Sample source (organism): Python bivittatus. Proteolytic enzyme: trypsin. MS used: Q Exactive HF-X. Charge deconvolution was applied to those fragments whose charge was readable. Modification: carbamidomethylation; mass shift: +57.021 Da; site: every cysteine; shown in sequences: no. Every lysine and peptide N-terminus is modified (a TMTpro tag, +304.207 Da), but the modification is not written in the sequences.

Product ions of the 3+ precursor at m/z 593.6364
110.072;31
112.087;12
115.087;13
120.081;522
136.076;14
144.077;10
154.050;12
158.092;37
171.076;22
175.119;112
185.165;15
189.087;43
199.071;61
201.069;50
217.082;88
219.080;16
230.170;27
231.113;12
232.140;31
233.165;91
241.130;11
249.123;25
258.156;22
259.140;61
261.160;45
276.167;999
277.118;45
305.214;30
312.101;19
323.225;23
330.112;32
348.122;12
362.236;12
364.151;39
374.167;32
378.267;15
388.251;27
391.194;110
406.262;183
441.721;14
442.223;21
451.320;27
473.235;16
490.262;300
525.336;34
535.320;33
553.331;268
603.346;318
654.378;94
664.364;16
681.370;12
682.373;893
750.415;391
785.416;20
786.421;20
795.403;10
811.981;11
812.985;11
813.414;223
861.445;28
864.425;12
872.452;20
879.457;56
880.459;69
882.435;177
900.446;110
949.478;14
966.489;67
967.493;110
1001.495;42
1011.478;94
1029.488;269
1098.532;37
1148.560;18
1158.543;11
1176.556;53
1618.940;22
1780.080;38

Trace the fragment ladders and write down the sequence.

Precursor (3+) at m/z 593.6364: neutral mass 1777.887 Da.

From a start of water plus a proton (19.018), the y ions read from the C-terminal end:
y1 175.119: +156.101 = R
y2 276.167: +101.048 = T
y3 391.194: +115.027 = D
y4 490.262: +99.068 = V
y5 603.346: +113.084 = L/I
y6 750.415: +147.069 = F
y7 879.457: +129.042 = E
y8 966.489: +87.032 = S
Subtract the last y ion from the whole peptide (MH+): 812.41 = a stretch of undetermined residues

b series, read from the N-terminus, starting from a proton (1.007):
b1 406.262: +405.255 = T with the terminal +304.21
b2 553.331: +147.069 = F
b3 682.373: +129.042 = E
b4 813.414: +131.041 = M
b5 900.446: +87.032 = S
b6 1029.488: +129.042 = E
b7 1176.556: +147.068 = F

Matched peptide: TFEMSEFIVDTR. Calculated mass: 1777.888 Da. Telling L from I takes more than these masses.

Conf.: almost certain
What each peak is:
- 112.087: imm(R-17)
- 120.081: imm(F)
- 158.092: y1-17
- 175.119: y1
- 189.087: internal SE-28
- 199.071: internal SE-18
- 201.069: internal MS-18
- 217.082: internal SE
- 219.080: internal MS
- 233.165: internal FI-28
- 249.123: internal FE-28
- 258.156: y2-18
- 259.140: y2-17
- 261.160: internal FI
- 276.167: y2
- 277.118: internal FE
- 305.214: whole tag
- 330.112: internal EMS-18
- 348.122: internal EMS
- 364.151: internal SEF
- 374.167: y3-17
- 378.267: a1
- 391.194: y3
- 406.262: b1
- 473.235: y4-17
- 490.262: y4
- 525.336: a2
- 535.320: b2-18
- 553.331: b2
- 603.346: y5
- 654.378: a3
- 664.364: b3-18
- 682.373: b3
- 750.415: y6
- 785.416: a4
- 786.421: a4 iso1
- 795.403: b4-18
- 813.414: b4
- 861.445: y7-18
- 872.452: a5
- 879.457: y7
- 882.435: b5-18
- 900.446: b5
- 966.489: y8
- 1001.495: a6
- 1011.478: b6-18
- 1029.488: b6
- 1148.560: a7
- 1158.543: b7-18
- 1176.556: b7